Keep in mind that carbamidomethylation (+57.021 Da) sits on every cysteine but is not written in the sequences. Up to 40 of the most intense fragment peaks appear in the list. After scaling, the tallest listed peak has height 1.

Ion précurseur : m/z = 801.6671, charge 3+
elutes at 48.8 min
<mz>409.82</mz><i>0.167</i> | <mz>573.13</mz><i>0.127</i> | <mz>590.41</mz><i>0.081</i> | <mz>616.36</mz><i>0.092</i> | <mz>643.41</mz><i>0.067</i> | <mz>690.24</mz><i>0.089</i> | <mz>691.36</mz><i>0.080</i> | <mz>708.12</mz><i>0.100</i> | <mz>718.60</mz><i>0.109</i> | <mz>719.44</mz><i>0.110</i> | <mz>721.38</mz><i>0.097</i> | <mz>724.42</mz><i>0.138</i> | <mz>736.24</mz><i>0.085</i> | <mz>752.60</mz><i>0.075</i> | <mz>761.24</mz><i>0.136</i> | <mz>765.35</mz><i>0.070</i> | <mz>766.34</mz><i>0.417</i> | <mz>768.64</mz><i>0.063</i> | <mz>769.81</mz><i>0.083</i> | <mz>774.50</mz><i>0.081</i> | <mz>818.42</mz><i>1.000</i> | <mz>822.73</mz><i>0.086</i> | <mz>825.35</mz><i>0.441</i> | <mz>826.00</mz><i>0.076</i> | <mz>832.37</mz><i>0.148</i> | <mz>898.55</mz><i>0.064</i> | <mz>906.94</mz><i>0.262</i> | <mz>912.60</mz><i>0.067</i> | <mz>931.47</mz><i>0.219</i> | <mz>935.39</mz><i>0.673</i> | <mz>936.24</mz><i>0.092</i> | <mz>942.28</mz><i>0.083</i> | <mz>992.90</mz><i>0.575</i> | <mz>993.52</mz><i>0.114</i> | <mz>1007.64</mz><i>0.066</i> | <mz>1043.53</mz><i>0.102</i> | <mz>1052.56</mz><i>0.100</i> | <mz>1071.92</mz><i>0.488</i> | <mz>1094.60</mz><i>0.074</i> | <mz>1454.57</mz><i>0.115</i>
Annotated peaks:
y_5: 590.41
y_6: 721.38
y_7: 818.42
y_7^2: 409.82
y_8: 931.47
y_9: 1094.60
y_10^2: 616.36
y_12^2: 724.42
y_14^2: 825.35
y_15^2: 906.94
y_16^2: 935.39
y_17^2: 992.90
y_19^2: 1071.92
b_7-H2O: 736.24
b_13-H2O: 1454.57
b_6-H2O or y_5-NH3: 573.13
y_18^2 or b_10: 1043.53
Possible peptides: {"EMGTDGYSDSEHYLPMEGQTR": "99%"}
Formula: C99H147N27O39S2
Bond coverage: 12 of 20
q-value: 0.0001
Neutral mass: 2401.979 Da
Order not fixed by the main ion series: E1-M2, G3-T4, S8-D9, S10-E11, E17-R21

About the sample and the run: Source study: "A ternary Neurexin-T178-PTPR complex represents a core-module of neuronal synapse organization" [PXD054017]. The study covers Mus musculus and Rattus norvegicus. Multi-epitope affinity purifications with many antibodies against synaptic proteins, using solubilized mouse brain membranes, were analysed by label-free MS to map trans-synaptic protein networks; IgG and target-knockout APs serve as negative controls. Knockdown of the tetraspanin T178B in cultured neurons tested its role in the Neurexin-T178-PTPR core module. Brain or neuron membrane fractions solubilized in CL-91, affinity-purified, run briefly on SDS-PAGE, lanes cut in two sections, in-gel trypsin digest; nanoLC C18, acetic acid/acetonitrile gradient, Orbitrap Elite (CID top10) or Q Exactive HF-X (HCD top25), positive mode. Conditions of this sample: material: brain membrane fraction; genotype: NRX3 knockout; treatment: affinity purification with anti-NRX3; method: Orbitrap Elite, CID top10. The proteins had been digested by trypsin. Method used for fragmentation: CID. Low-resolution MS/MS; allow 0.5 m/z on fragment masses.